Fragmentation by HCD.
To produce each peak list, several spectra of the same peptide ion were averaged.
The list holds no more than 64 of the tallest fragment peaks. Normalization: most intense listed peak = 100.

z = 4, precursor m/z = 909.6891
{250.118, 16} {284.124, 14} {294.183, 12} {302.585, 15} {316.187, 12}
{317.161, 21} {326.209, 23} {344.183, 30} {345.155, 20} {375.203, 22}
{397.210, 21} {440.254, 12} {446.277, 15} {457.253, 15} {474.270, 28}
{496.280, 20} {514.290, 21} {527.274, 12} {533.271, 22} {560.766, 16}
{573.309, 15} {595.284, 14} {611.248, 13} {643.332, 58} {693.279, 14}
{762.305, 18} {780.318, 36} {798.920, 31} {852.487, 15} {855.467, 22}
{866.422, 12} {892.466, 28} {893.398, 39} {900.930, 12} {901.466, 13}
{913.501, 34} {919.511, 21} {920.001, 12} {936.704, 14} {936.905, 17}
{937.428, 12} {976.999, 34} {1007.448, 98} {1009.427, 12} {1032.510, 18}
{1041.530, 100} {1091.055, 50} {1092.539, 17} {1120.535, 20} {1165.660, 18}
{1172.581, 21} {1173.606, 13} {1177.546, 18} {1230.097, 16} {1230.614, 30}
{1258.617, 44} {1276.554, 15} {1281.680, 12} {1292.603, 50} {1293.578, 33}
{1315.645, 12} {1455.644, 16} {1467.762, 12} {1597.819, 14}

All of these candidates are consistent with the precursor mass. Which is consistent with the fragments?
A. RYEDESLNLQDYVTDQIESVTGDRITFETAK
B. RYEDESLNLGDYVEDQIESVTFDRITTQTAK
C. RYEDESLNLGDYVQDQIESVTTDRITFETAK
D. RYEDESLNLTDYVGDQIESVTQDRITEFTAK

Option B, RYEDESLNLGDYVEDQIESVTFDRITTQTAK. Compare the matched b and y ions: 7 for A, 20 for B, 17 for C and 7 for D.

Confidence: 99%
Fragment matches:
1281.680,y11
1467.762,y13
798.920,y14^2+
855.467,y15^2+
919.511,y16^2+
976.999,y17^2+
1041.530,y18^2+
1091.055,y19^2+
1172.581,y20^2+
1230.097,y21^2+
1258.617,y22^2+
693.279,b5
780.318,b6
893.398,b7
1007.448,b8
1120.535,b9
560.766,b9^2+
1177.546,b10
1292.603,b11
1455.644,b12
1032.510,y18-H2O^2+
762.305,b6-H2O
1293.578,b22-NH3^2+
1092.539,a9
316.187,int ITT
920.001,y16^2+ isotope
1230.614,y21^2+ isotope